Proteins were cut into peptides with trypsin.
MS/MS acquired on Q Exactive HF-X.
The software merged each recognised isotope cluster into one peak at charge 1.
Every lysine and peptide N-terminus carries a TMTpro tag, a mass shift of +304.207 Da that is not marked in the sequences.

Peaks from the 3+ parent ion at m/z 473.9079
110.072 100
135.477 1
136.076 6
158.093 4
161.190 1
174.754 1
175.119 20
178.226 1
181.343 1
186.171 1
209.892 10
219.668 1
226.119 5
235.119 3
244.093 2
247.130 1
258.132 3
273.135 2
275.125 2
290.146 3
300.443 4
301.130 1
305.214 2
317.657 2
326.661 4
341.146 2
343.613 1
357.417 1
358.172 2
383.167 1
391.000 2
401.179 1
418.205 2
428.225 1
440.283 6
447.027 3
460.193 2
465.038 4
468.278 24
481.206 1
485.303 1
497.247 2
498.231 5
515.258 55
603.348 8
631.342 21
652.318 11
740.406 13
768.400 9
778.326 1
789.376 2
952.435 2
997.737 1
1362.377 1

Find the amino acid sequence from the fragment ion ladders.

Taking the precursor at m/z 473.9079 with its charge of 3+, we get a neutral mass of 1418.702 Da.

In the y series, reading runs from the C-terminus and begins at water plus a proton (19.018):
y1 175.119: +156.101 = R
y2 290.146: +115.027 = D
y3 418.205: +128.059 = Q
y4 515.258: +97.053 = P
y5 652.318: +137.060 = H
y6 789.376: +137.058 = H
y7 952.435: +163.059 = Y
Subtracting the last y ion from MH+: 467.27 = Y with the terminal +304.21

b-ion ladder, read starting at the N-terminus, from a single proton (1.007):
b1 468.278: +467.271 = Y with the terminal +304.21
b2 631.342: +163.064 = Y
b3 768.400: +137.058 = H

The peptide YYHHPQDR is the match, with a theoretical mass of 1418.702 Da.

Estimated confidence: 99%
Assigned peaks: 110.072 = H immonium, 515.258 = y4, 468.278 = b1, 631.342 = b2, 175.119 = y1, 740.406 = a3, 652.318 = y5, 768.400 = b3, 603.348 = a2, 136.076 = Y immonium, 440.283 = a1, 226.119 = int PQ, 498.231 = y4-NH3, 326.661 = y5²⁺, 158.093 = y1-NH3, 290.146 = y2, 258.132 = y4²⁺, 235.119 = int HP, 418.205 = y3, 341.146 = int PQD, 789.376 = y6, 317.657 = y5-H2O²⁺, 305.214 = whole tag, 952.435 = y7, 275.125 = int HH, 273.135 = int YH-CO, 497.247 = y4-H2O, 244.093 = int QD, 301.130 = int YH, 247.130 = int HH-CO, 401.179 = y3-NH3